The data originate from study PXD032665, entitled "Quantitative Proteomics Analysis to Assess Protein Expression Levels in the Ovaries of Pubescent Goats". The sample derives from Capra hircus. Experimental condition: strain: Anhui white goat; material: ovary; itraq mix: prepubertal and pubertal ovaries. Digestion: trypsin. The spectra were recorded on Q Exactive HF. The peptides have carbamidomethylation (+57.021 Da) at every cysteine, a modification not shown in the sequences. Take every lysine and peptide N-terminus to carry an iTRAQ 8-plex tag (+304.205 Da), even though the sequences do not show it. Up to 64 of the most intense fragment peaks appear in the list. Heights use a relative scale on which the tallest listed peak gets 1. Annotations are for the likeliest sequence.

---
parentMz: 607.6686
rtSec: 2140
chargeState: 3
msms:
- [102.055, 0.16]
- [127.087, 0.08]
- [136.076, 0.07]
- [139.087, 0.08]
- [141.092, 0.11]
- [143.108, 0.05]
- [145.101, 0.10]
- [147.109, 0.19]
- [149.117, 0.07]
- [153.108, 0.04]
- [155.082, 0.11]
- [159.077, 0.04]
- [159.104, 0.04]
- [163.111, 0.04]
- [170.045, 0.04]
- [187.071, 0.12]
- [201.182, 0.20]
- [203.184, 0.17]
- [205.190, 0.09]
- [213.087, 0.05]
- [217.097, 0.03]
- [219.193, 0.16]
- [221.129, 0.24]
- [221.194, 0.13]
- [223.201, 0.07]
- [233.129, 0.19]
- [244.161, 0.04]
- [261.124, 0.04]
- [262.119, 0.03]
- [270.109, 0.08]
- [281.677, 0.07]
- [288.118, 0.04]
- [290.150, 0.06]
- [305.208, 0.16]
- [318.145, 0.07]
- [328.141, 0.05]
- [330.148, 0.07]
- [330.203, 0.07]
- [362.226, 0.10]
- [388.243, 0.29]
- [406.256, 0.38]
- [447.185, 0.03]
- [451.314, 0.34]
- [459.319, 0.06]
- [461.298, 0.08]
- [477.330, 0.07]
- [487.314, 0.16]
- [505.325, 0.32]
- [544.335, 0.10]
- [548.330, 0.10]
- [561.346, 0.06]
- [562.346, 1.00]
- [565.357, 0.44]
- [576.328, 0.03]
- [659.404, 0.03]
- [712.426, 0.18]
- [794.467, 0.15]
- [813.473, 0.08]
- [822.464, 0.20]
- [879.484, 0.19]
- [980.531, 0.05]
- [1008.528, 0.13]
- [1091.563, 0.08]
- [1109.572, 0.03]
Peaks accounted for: 451.314 (y1 +K) | 565.357 (y2 +N) | 712.426 (y3 +F) | 813.473 (y4 +T) | 406.256 (b1 +T) | 505.325 (b2 +V) | 562.346 (b3 +G) | 659.404 (b4 +P) | 822.464 (b5 +Y) | 879.484 (b6 +G) | 1008.528 (b7 +E) | 1109.572 (b8 +T) | 548.330 (y2-NH3) | 487.314 (b2-H2O) | 544.335 (b3-H2O) | 1091.563 (b8-H2O) | 477.330 (a2) | 794.467 (a5) | 980.531 (a7) | 127.087 (int. GP-CO) | 155.082 (int. GP) | 159.077 (int. GE-CO) | 187.071 (int. GE) | 233.129 (int. PY-CO) | 261.124 (int. PY) | 262.119 (int. FN) | 270.109 (int. GET-H2O) | 288.118 (int. GET) | 318.145 (int. GPY) | 447.185 (int. PYGE) | 102.055 (imm(E)) | 136.076 (imm(Y)) | 305.208 (cleaved tag)
Peptide call: TVGPYGETFNK (almost certain)
Mods: only the fixed ones
Formula: C69[13C]14H129N19[15N]2O24
Calculated monoisotopic mass: 1819.9930 Da
Explained intensity: 65%
Bond coverage: 10 of 10
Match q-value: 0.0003